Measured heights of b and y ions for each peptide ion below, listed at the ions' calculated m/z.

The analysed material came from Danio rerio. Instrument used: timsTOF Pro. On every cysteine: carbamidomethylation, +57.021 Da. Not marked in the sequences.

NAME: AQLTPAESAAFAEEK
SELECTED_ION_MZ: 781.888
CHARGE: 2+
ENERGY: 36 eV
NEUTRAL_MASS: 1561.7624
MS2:
1. [313.19,9287] "b3"
2. [405.20,3428] "y3"
3. [414.23,8857] "b4"
4. [476.24,10000] "y4"
5. [511.29,8428] "b5"
6. [623.30,3857] "y5"
7. [694.34,7998] "y6"
8. [711.37,7002] "b7"
9. [765.38,5142] "y7"
10. [798.40,6001] "b8"
11. [852.41,5430] "y8"
12. [940.47,3713] "b10"
13. [981.45,3713] "y9"
14. [1052.49,4429] "y10"
15. [1149.54,4714] "y11"
16. [1250.59,1428] "y12"
17. [1363.67,3428] "y13"

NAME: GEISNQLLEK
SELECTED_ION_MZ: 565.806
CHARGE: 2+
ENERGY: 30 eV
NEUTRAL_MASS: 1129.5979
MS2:
1. [276.16,3130] "y2"
2. [300.16,4260] "b3"
3. [387.19,5825] "b4"
4. [389.24,4956] "y3"
5. [501.23,956] "b5"
6. [502.32,5654] "y4"
7. [629.29,870] "b6"
8. [630.38,6089] "y5"
9. [744.43,6172] "y6"
10. [831.46,10000] "y7"
11. [944.54,3740] "y8"

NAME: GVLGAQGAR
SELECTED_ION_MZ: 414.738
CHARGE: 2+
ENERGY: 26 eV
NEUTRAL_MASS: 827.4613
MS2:
1. [246.16,1016] "y2"
2. [303.18,770] "y3"
3. [398.24,459] "b5"
4. [431.24,1164] "y4"
5. [502.27,1262] "y5"
6. [559.29,10000] "y6"
7. [583.32,148] "b7"
8. [672.38,2312] "y7"

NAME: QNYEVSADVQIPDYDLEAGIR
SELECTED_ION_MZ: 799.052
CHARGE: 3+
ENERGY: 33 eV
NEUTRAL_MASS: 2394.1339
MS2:
1. [243.11,6327] "b2"
2. [273.16,2785] "y5^2"
3. [345.22,6076] "y3"
4. [406.17,4936] "b3"
5. [416.26,6709] "y4"
6. [535.21,5064] "b4"
7. [545.30,1519] "y5"
8. [574.78,10000] "y10^2"
9. [631.32,8351] "y11^2"
10. [634.28,5064] "b5"
11. [658.39,2911] "y6"
12. [721.32,2405] "b6"
13. [744.89,5821] "y13^2"
14. [773.42,1266] "y7"
15. [792.35,1139] "b7"
16. [907.38,1519] "b8"
17. [936.48,2658] "y8"
18. [1006.45,5315] "b9"
19. [1051.51,3797] "y9"
20. [1134.51,2658] "b10"
21. [1148.56,1519] "y10"
22. [1247.59,4303] "b11"
23. [1261.64,2405] "y11"